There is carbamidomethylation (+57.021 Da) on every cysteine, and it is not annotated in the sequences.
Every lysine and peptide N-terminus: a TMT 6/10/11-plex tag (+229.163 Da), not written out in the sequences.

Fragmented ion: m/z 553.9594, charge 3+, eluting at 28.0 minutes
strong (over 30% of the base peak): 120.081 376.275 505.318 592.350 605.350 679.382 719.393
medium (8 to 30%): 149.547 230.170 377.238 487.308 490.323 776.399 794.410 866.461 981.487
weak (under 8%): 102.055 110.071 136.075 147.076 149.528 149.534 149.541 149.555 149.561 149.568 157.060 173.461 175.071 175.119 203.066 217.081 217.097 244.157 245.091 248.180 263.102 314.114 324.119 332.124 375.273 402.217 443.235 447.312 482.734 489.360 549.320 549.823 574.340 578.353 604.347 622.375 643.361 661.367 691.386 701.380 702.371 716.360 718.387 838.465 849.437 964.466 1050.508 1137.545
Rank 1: FLDNFDSSEK
Assignment confidence: 99%
Competing matches: none
Formula: C69[13C]8H116N14[15N]2O24
Calculated mass: 1658.8557 Da
Mass error: +0.4 ppm
Organism: Homo sapiens
Measured neutral mass: 1658.856 Da
Order not shown by the fragments: none
Fragment matches: Imm-E at 102.06, Imm-F at 120.08, int. SS-CO at 147.08, int. SS-H2O at 157.06, int. SS at 175.07, int. DS at 203.07, int. SE at 217.08, cleaved tag at 230.17, y2-H2O++ at 244.16, int. FD at 263.10, y1 at 376.28, b1 at 377.24, y2-H2O at 487.31, b2 at 490.32, y2 at 505.32, y3-H2O at 574.34, y3 at 592.35, b3 at 605.35, y4-H2O at 661.37, y4 at 679.38, b4-H2O at 701.38, b4-NH3 at 702.37, b4 at 719.39, y5-H2O at 776.40, y5 at 794.41, a5 at 838.47, b5-NH3 at 849.44, b5 at 866.46, b6-NH3 at 964.47, b6 at 981.49, b7-H2O at 1050.51, b8-H2O at 1137.55

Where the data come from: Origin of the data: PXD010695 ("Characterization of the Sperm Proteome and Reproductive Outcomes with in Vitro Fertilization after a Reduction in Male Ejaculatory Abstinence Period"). Sample origin: Homo sapiens. The sample: material: sperm from semen; clinical group: normal. Digestion: trypsin. MS2 spectra: HCD, acquired on Orbitrap Fusion.